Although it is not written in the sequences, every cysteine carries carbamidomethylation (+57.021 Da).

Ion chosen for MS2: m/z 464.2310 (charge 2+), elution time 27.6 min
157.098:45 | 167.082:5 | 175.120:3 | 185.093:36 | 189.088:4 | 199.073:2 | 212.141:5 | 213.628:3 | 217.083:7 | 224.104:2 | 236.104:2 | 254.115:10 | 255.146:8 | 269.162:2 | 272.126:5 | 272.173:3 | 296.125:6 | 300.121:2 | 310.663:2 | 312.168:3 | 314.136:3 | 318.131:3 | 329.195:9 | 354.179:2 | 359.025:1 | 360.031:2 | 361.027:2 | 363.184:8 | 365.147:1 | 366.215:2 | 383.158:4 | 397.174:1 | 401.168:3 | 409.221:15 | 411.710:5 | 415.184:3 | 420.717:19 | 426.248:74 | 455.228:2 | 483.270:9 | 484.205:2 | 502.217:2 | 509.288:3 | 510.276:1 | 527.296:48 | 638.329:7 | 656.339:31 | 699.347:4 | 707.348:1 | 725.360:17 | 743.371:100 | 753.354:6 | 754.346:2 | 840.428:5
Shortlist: {"SPSETPGPR": "99%"}
Molecular formula: C38H62N12O15
Calculated mass: 926.4458 Da
Precursor error: +1.8 ppm
Order not fixed by the main ion series: none
Annotation: 157.098: a2+, 167.082: b2-H2O+, 175.120: y1+, 185.093: b2+, 189.088: internal SE-CO, 199.073: internal SE-H2O, 213.628: y4++, 217.083: internal SE, 254.115: b3-H2O+, 255.146: y2-NH3+, 272.126: b3+, 272.173: y2+, 296.125: internal PSE-H2O, 300.121: internal SET-H2O, 312.168: y3-NH3+, 314.136: internal PSE, 318.131: internal SET, 329.195: y3+, 363.184: y7-H2O++, 383.158: b4-H2O+, 401.168: b4+, 409.221: y4-NH3+, 411.710: y8-H2O++, 415.184: internal PSET, 420.717: y8++, 426.248: y4+, 455.228: p-H2O++, 484.205: b5-H2O+, 502.217: b5+, 509.288: y5-H2O+, 527.296: y5+, 638.329: y6-H2O+, 656.339: y6+, 725.360: y7-H2O+, 743.371: y7+, 840.428: y8+

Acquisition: Organism(s): Homo sapiens. Ions fragmented via HCD.